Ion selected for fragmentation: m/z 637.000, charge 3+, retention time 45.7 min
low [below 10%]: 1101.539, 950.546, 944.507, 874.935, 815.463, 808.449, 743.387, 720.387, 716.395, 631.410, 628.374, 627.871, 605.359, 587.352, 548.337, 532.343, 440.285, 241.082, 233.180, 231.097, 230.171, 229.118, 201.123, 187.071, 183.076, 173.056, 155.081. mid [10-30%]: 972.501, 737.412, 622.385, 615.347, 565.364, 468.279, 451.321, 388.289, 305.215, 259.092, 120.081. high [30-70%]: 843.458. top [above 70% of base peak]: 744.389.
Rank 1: [TMTpro]-YFEVEEADGNK[TMTpro] [0.99]
Intensity explained: 89% | Bond coverage: 10 of 10 | Protein: Oxygen-dependent coproporphyrinogen-III oxidase, mitochondrial (CPOX, P36551) | Location: 263-273 | Neutral mass: 1907.978 Da
Assignments:
744.389	b_3
843.458	b_4
615.347	b_2
468.279	b_1
622.385	y_3
451.321	y_1
972.501	b_5
737.412	y_4
305.215	whole tag
120.081	immonium F
259.092	internal-EE
565.364	y_2
716.395	a_3
241.082	internal-EE-18
808.449	y_5
229.118	internal-EV
815.463	a_4
440.285	a_1
605.359	y_3-17
1101.539	b_6
587.352	a_2
720.387	y_4-17
187.071	internal-AD
201.123	internal-EV-28
548.337	y_2-17
231.097	internal-EE-28
944.507	a_5
173.056	internal-DG

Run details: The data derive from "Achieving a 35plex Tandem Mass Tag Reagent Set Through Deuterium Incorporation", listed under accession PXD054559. Taxon: Homo sapiens. Cell lysis in 8 M urea/EPPS, reduction (TCEP), alkylation (iodoacetamide), chloroform-methanol precipitation, Lys-C/trypsin digestion, TMTpro/TMTproD labelling with bridge channel, pooling, Sep-Pak desalting; Orbitrap Exploris 480 / Eclipse LC-MS/MS. Enzyme: trypsin. For these spectra the fragmentation method was HCD.